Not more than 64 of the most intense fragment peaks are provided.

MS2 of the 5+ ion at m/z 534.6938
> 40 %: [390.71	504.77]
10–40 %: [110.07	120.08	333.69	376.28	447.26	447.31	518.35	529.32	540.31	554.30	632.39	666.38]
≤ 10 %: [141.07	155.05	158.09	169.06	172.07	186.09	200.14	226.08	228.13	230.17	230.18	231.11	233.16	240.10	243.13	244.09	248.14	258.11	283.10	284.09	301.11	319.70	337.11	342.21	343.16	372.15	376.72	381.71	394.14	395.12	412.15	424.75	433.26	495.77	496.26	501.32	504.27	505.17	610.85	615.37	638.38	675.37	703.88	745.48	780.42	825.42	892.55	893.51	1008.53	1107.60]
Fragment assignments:
b7²⁺ 504.77
b5²⁺ 390.71
imm(F) 120.08
y1 376.28
b8²⁺ 554.30
y2 447.31
y4 632.39
b4²⁺ 333.69
b3 529.32
b6²⁺ 447.26
y3 518.35
b4 666.38
imm(H) 110.07
b7-NH3²⁺ 496.26
b7 1008.53
whole tag 230.17
b9²⁺ 610.85
int EGN-H2O 283.10
b5 780.42
y4-NH3 615.37
int EQ-H2O 240.10
b8 1107.60
y5 745.48
int NI 228.13
int NE-H2O 226.08
b10²⁺ 675.37
int EGN 301.11
b7-H2O²⁺ 495.77
int GN 172.07
int EQ 258.11
int NE 244.09
int NID 343.16
int NA-CO 158.09
b6 893.51
a4 638.38
int NI-CO 200.14
int NA 186.09
b11²⁺ 703.88
b13²⁺ 825.42
b5-H2O²⁺ 381.71
int LE 243.13
y6 892.55
int NEQ 372.15
a3 501.32
int VLE 342.21
ID: (+229.16)-LGEHNIDVLEGNEQFINAAK(+229.16)
Estimated confidence: very strong, 99%
Other candidates: n/a
Mass error: +3.7 ppm
Intensity explained: 87%
Bond coverage: 16 of 19
Species: Sus scrofa
Observed mass: 2668.433 Da
Stretches of unproven order: L1-E3, N12-E13

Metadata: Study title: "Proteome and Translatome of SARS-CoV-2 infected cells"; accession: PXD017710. The sample material stems from Homo sapiens. Methanol/chloroform precipitation, urea lysis, LysC/trypsin digestion, C18 SepPak desalting, TMT labelling, pooling, high-pH reversed-phase fractionation (8 fractions); Q Exactive HF. Sample details: run type: fraction series; material: cells; fraction: 3. The protease used was trypsin. Fragmentation was carried out by HCD, with Q Exactive HF as the instrument.